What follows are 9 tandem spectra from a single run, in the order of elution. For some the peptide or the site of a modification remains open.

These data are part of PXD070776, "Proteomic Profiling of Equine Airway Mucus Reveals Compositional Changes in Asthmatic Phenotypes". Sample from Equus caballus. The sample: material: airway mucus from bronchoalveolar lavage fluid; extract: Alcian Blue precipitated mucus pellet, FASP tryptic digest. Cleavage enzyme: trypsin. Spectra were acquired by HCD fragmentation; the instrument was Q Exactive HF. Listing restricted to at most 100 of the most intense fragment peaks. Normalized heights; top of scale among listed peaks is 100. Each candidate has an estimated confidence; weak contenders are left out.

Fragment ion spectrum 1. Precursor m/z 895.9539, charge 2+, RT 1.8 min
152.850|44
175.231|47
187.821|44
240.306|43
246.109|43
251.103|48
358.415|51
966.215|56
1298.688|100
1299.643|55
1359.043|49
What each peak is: y13+ 1298.688, b13+ 1299.643
Candidate: FGAGGTFRAPSIHGGSGGR picked at isotope +2 [0.40]

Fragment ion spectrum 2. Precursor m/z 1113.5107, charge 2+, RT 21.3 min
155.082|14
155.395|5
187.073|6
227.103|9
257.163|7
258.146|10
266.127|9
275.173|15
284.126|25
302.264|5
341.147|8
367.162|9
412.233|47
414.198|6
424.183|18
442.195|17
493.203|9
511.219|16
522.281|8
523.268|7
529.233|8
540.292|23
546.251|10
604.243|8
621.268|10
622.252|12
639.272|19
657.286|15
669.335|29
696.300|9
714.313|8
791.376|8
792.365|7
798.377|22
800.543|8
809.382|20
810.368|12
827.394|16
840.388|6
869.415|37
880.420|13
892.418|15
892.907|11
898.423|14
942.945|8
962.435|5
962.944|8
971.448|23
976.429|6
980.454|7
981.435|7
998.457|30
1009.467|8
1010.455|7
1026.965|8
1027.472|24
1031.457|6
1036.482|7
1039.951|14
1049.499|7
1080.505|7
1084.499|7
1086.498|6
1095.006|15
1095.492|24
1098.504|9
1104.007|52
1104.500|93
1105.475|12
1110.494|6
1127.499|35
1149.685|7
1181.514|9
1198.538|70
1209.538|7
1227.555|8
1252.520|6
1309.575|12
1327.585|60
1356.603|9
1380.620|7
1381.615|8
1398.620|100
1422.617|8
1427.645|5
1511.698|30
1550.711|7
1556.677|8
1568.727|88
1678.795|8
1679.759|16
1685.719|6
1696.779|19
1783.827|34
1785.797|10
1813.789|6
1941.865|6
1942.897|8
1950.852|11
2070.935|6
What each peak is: b2+ 155.082, internal-EG 187.073, internal-PE 227.103, y2-H2O+ 257.163, y2-NH3+ 258.146, internal-QH 266.127, y2+ 275.173, b3+ 284.126, b4+ 341.147, y3+ 412.233, a5+ 414.198, b5-H2O+ 424.183, b5+ 442.195, b6-H2O+ 511.219, y4-H2O+ 522.281, y4-NH3+ 523.268, b6+ 529.233, y4+ 540.292, b7-H2O+ 639.272, b7+ 657.286, y5+ 669.335, b8-H2O+ 696.300, b8+ 714.313, y6+ 798.377, b9-H2O+ 809.382, b9-NH3+ 810.368, b9+ 827.394, y15-NH3++ 840.388, y7+ 869.415, b10-H2O+ 880.420, y16++ 892.418, b10+ 898.423, y17++ 942.945, y18-H2O++ 962.435, y18-NH3++ 962.944, y18++ 971.448, y8-H2O+ 980.454, y8-NH3+ 981.435, y8+ 998.457, b11-H2O+ 1009.467, b11-NH3+ 1010.455, y19-H2O++ 1026.965, b11+ 1027.472, b20++ 1039.951, b12-H2O+ 1080.505, y20++ 1084.499, b12+ 1098.504, prec-H2O++ 1104.007, prec-NH3++ 1104.500, y9+ 1127.499, y10-NH3+ 1181.514, y10+ 1198.538, b13-H2O+ 1209.538, b13+ 1227.555, y11-H2O+ 1309.575, y11+ 1327.585, b14+ 1356.603, y12-H2O+ 1380.620, y12-H2O+ M+1 1381.615, y12+ 1398.620, b15+ 1427.645, y13+ 1511.698, y14-H2O+ 1550.711, b16+ 1556.677, y14+ 1568.727, y15-NH3+ 1679.759, b17+ 1685.719, y15+ 1696.779, y16+ 1783.827, a18+ 1785.797, b18+ 1813.789, b19+ 1950.852, y19+ 2070.935
Candidate: GPEGTSQGLAEAEEAEEQHQK picked at isotope +1 [0.99]
Explained intensity: 85%
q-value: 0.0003
Residues whose order the peaks leave open: none

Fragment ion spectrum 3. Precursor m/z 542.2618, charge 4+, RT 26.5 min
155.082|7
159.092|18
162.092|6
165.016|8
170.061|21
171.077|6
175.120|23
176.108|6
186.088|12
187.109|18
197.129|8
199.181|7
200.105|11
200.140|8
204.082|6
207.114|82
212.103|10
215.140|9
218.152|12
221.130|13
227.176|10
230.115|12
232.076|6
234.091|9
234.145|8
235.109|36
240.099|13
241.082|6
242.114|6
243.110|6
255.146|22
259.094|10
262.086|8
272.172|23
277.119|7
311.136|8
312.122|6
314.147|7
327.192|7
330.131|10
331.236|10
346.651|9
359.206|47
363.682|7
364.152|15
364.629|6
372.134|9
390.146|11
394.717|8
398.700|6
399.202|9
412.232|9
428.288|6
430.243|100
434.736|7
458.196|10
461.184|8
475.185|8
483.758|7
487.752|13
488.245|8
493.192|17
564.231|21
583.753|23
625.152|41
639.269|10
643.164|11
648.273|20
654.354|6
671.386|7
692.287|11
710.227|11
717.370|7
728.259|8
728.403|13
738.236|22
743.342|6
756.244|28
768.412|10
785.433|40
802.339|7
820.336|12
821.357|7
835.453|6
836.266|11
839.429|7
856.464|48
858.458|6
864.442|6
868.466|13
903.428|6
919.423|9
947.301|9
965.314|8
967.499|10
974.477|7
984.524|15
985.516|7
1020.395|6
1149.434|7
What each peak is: y1+ 175.120, internal-GQ 186.088, internal-AQ 200.105, a2+ 207.114, internal-TQ-H2O 212.103, internal-TQ 230.115, internal-C[Carbamidomethyl]T-CO 234.091, b2+ 235.109, internal-EE-H2O 241.082, internal-GGQ 243.110, y2-NH3+ 255.146, internal-EE 259.094, internal-C[Carbamidomethyl]T 262.086, y2+ 272.172, internal-FE 277.119, internal-EEA-H2O 312.122, internal-QAGG 314.147, y6-H2O++ 327.192, internal-EEA 330.131, y3+ 359.206, b3+ 364.152, internal-C[Carbamidomethyl]TQ-H2O 372.134, internal-C[Carbamidomethyl]TQ 390.146, y4-H2O+ 412.232, y4+ 430.243, internal-C[Carbamidomethyl]TQA 461.184, b4-H2O+ 475.185, y10-H2O++ 483.758, b4+ 493.192, b5+ 564.231, y6-NH3+ 654.354, y6+ 671.386, b6+ 692.287, y7+ 728.403, y8-NH3+ 768.412, y8+ 785.433, b7-H2O+ 802.339, y9-NH3+ 839.429, y9+ 856.464, b8+ 919.423, y10-NH3+ 967.499, y10+ 984.524
Candidate: SFEEAQQVC[Carbamidomethyl]TQAGGQLASPR picked at isotope +2 [0.99]
Explained intensity: 55%
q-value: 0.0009
Residues whose order the peaks leave open: S1-F2, Q7-V8, C9-T10, Q15-L16

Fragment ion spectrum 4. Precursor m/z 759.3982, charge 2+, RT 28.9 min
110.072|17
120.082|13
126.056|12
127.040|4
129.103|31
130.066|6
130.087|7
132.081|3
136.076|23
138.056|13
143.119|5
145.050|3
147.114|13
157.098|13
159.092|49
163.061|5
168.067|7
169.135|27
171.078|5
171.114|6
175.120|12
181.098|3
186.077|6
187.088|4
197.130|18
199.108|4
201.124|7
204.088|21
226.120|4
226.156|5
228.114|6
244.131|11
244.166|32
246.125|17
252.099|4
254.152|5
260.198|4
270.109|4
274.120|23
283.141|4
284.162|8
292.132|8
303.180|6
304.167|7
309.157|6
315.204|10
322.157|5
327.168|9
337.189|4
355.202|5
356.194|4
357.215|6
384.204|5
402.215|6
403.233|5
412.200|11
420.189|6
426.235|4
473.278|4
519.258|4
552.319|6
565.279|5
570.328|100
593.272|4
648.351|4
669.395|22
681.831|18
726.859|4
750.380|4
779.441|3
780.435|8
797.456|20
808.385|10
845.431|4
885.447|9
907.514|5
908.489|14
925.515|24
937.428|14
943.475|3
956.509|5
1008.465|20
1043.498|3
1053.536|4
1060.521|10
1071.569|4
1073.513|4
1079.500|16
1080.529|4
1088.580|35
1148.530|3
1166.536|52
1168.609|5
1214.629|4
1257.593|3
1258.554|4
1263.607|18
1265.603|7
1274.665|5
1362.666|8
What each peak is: Y immonium 136.076, W immonium 159.092, y1+ 175.120, b2-H2O+ 226.120, b2+ 244.131, internal-VSP 284.162, b6++ 402.215, b3-H2O+ 412.200, a4+ 565.279, b4+ 593.272, y9-H2O+ 907.514, y9-NH3+ 908.489, y9+ 925.515, b9-NH3+ 1043.498, b9+ 1060.521, y10-NH3+ 1071.569, y10+ 1088.580, y11+ 1274.665
Candidate: KN[Deamidated]WYLPAADVSPR [0.98]
Error: +9.5 ppm
Explained intensity: 22%
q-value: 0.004
Residues whose order the peaks leave open: K1-N2, L5-P6, A7-D9, V10-P12

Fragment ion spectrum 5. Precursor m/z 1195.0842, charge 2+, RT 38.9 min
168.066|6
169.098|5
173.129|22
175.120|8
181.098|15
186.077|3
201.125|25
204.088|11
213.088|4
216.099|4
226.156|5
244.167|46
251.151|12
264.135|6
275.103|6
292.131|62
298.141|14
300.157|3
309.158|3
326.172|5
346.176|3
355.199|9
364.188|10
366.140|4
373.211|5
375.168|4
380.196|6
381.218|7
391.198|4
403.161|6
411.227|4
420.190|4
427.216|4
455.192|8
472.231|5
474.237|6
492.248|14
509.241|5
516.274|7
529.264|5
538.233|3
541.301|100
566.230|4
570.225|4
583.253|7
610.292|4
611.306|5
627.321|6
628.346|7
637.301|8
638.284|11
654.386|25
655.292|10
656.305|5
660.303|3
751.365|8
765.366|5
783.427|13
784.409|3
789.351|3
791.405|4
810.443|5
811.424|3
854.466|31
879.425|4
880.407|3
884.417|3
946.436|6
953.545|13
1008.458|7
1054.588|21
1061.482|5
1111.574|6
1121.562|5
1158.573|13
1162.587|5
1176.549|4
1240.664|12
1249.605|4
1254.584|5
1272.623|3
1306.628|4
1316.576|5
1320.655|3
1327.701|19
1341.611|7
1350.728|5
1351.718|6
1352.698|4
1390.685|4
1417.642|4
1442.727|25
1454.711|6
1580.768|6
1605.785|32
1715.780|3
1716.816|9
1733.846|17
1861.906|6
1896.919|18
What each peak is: internal-PA 169.098, a2+ 173.129, b2+ 201.125, y2-H2O+ 226.156, y2+ 244.167, internal-YQ-CO 264.135, internal-YQ 292.131, internal-PAE 298.141, internal-VAE 300.157, b3-H2O+ 346.176, y3-H2O+ 355.199, b3+ 364.188, y3+ 373.211, internal-SWT 375.168, internal-VYQ 391.198, internal-AELP 411.227, internal-QYQ 420.190, internal-YQY 455.192, b4-H2O+ 474.237, b4+ 492.248, y5+ 541.301, internal-YQYD 570.225, internal-YQYQ 583.253, b5-H2O+ 637.301, b5-NH3+ 638.284, y6+ 654.386, b6-H2O+ 765.366, y7+ 783.427, y8+ 854.466, b7+ 946.436, y10+ 1054.588, y11+ 1240.664, b10-H2O+ 1316.576, y12+ 1327.701, y13+ 1442.727, y14+ 1605.785, y15-NH3+ 1716.816, y15+ 1733.846, y16+ 1896.919
Candidate: TVYQYQYDSWTVAELPAEPK picked at isotope +1 [0.99]
Explained intensity: 65%
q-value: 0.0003
Residues whose order the peaks leave open: T1-V2, T11-V12, P16-A17, P19-K20

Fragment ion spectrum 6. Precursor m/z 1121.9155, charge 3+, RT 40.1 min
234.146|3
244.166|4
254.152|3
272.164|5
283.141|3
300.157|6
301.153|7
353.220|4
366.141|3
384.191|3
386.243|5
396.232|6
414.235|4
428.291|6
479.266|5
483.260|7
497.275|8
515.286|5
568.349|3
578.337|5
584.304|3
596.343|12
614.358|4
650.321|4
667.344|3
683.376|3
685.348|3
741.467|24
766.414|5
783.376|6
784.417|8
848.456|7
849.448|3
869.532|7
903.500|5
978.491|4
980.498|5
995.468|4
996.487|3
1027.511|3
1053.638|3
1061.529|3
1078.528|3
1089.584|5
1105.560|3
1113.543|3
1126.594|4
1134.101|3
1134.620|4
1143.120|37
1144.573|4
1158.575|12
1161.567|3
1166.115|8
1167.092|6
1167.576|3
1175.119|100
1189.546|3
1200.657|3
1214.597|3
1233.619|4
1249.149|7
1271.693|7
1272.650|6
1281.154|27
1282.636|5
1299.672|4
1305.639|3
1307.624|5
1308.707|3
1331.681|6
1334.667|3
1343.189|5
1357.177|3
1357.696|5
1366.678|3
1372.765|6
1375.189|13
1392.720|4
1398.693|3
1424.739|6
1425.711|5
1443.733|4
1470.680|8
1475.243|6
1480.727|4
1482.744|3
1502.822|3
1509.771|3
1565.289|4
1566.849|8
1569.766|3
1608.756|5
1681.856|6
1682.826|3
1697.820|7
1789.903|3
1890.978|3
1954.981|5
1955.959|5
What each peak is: internal-GLT-H2O 254.152, internal-GLT 272.164, b4-H2O+ 283.141, b4+ 301.153, a5+ 386.243, b5-H2O+ 396.232, b5+ 414.235, b6-H2O+ 497.275, b6+ 515.286, b7-H2O+ 596.343, b7+ 614.358, b8-H2O+ 683.376, y7+ 741.467, b9-H2O+ 784.417, y8+ 869.532, b11-H2O+ 996.487, y19++ 1027.511, y10+ 1053.638, y21++ 1126.594, y22-CH4SO++ 1143.120, y22-H2O++ 1166.115, y22++ 1175.119, y11+ 1200.657, y24-CH4SO++ 1249.149, y12+ 1271.693, y24-NH3++ 1272.650, y24++ 1281.154, y25-CH4SO++ 1299.672, y25++ 1331.681, y26-CH4SO++ 1343.189, y26-NH3++ 1366.678, y13+ 1372.765, y26++ 1375.189, y27-CH4SO++ 1392.720, y27++ 1424.739, y28++ 1475.243, y15+ 1566.849, b17+ 1681.856, y18+ 1954.981
Candidate: GSVGLTVSTPDPPTVC[Carbamidomethyl]LDGHTAM[Oxidation]ALQPGSLVLR picked at isotope +1 [0.99]
Explained intensity: 60%
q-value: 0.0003
Residues whose order the peaks leave open: G1-G4, P10-D11, P13-T14, C16-L17, G19-H20, A24-L25, P27-R33

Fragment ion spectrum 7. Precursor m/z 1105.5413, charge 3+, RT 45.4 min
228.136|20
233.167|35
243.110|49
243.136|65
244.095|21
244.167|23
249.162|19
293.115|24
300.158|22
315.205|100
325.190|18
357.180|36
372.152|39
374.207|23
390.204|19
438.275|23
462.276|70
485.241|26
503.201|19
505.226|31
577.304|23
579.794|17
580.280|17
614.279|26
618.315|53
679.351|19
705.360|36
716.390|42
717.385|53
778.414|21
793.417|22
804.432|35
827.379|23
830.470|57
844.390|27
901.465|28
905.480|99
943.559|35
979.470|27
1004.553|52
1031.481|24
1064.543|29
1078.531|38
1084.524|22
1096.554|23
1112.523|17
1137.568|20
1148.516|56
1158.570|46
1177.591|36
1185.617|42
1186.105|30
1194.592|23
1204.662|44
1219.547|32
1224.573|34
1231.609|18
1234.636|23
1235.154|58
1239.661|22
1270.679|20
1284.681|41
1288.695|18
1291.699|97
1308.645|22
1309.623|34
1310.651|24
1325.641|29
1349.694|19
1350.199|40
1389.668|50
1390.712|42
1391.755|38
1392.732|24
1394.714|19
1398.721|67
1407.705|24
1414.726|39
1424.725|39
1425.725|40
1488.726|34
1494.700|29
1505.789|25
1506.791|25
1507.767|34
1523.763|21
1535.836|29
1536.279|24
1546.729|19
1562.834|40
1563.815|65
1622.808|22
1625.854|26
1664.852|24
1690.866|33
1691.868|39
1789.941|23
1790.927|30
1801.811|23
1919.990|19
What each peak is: a2+ 233.167, y3+ 390.204, y4+ 505.226, y5+ 618.315, y6+ 717.385, y14-H2O++ 804.432, y7+ 830.470, b15++ 844.390, y8+ 943.559, b10+ 1224.573, b11+ 1325.641, y11+ 1398.721, y14+ 1625.854, b17+ 1801.811
Candidate: FINDYGTHYITSGSMGGIYEYILVLDNEK picked at isotope +2 [0.90]
Explained intensity: 16%
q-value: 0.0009
Residues whose order the peaks leave open: F1-I10, S12-M15, Y19-Y21, N27-K29

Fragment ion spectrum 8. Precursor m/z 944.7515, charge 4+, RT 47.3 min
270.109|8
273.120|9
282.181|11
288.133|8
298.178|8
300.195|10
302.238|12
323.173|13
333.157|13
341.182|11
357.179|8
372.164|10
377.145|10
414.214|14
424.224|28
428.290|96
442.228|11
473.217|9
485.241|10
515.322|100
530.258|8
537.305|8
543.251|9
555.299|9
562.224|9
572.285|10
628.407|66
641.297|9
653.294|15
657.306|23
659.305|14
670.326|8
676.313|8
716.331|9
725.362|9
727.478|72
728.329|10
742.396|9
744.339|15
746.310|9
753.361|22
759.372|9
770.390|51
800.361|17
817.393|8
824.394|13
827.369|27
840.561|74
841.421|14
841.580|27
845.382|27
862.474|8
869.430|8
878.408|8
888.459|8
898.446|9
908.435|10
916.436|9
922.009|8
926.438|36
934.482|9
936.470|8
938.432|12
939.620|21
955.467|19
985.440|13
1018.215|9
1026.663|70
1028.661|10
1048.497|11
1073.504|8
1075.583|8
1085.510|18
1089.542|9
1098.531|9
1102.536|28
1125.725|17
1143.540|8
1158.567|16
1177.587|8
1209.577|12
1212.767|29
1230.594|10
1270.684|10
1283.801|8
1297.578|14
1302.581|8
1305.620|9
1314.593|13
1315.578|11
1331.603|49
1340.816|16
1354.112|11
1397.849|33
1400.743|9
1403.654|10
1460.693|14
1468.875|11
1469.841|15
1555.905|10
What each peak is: internal-GDP 270.109, internal-GQS 273.120, internal-PLA 282.181, internal-LSP 298.178, internal-SVL 300.195, internal-ANF 333.157, internal-PGSV 341.182, internal-VQE 357.179, internal-FGGD 377.145, b3+ 414.214, y4+ 428.290, internal-QENI 485.241, y5+ 515.322, b4+ 543.251, y6+ 628.407, b5+ 657.306, y7+ 727.478, a6+ 742.396, b6-NH3+ 753.361, b6+ 770.390, b7-NH3+ 824.394, y8+ 840.561, b7+ 841.421, y19-NH3++ 862.474, b8-NH3+ 938.432, y9+ 939.620, b8+ 955.467, y10+ 1026.663, b9-NH3+ 1085.510, b9+ 1102.536, y11+ 1125.725, y12+ 1212.767, y27-NH3++ 1270.684, y13+ 1283.801, b12-NH3+ 1314.593, b12+ 1331.603, y14+ 1340.816, y15+ 1397.849, y30-H2O++ 1400.743, y16+ 1468.875, y17+ 1555.905
Candidate: WVQENIANFGGDPGSVTIFGQSAGGASVSVLVLSPLAK picked at isotope +3 [0.98]
Explained intensity: 60%
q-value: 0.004
Residues whose order the peaks leave open: W1-Q3, G10-D12, P13-Q21, P35-K38

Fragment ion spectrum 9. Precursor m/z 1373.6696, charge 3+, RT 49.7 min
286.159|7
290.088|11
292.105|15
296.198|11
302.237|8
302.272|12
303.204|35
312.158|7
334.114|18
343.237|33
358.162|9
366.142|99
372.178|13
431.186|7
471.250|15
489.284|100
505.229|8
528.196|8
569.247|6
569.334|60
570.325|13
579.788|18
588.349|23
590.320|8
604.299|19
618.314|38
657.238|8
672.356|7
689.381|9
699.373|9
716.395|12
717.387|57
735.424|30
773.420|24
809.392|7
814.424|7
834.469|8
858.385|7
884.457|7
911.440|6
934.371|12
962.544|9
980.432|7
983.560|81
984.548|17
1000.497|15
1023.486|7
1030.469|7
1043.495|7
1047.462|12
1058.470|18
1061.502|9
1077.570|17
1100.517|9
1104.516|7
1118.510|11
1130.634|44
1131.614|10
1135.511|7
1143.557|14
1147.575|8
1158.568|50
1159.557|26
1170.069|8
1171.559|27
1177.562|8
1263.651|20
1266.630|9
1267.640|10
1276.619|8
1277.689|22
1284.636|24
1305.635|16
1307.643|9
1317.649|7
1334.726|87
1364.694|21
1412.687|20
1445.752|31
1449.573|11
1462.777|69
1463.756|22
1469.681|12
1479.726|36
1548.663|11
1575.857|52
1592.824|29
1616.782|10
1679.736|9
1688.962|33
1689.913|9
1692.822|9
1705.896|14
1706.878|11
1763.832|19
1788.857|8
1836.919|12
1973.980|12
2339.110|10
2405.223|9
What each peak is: y3+ 303.204, internal-EEV 358.162, internal-IEE 372.178, y4+ 489.284, y5+ 588.349, a5+ 590.320, b5+ 618.314, a6+ 689.381, b6-H2O+ 699.373, b6+ 717.387, y6+ 735.424, b7+ 814.424, y8+ 962.544, b9+ 1000.497, y9+ 1077.570, b10+ 1147.575, y10+ 1263.651, y11+ 1364.694, y12+ 1479.726, y13+ 1592.824, y14+ 1705.896, y15+ 1836.919
Candidate: FVIEEVPGEFM[Oxidation]QEDLATDDVMLLDTWDQVFVWVGK picked at isotope +2 [0.70]; or FVIEEVPGEFMQEDLATDDVM[Oxidation]LLDTWDQVFVWVGK picked at isotope +2 [0.30]